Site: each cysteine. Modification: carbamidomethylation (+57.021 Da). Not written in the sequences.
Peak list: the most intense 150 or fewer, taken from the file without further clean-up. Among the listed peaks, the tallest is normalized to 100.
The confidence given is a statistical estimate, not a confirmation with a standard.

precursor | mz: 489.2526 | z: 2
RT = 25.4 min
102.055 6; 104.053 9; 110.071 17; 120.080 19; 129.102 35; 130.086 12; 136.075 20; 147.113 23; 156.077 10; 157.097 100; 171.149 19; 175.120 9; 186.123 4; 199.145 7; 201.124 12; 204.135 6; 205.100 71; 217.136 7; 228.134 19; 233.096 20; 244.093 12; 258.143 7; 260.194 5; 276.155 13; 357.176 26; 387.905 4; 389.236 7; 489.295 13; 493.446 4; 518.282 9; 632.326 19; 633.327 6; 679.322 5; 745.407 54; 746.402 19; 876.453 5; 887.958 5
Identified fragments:
m/z 147.11: y_1
m/z 276.16: y_2
m/z 389.24: y_3
m/z 518.28: y_4
m/z 632.33: y_5
m/z 745.41: y_6
m/z 876.45: y_7
m/z 233.10: b_2
m/z 129.10: y_1-H2O
m/z 130.09: y_1-NH3
m/z 258.14: y_2-H2O
m/z 205.10: a_2
m/z 228.13: internal LN
m/z 244.09: internal NE
m/z 357.18: internal LNE
m/z 102.06: imm E
m/z 104.05: imm M
m/z 633.33: y_5 13C
Possible peptides:
1. TMLNEIEK - confident, 99%
Mass error: +0.7 ppm | Backbone bonds with an ion: 7 of 7 | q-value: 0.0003 | Measured neutral mass: 976.491 Da

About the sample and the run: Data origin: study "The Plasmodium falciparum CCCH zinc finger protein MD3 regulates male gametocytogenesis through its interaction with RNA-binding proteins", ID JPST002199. Experimental condition: organism: Plasmodium falciparum. Proteolysis: trypsin. The fragmentation method was HCD.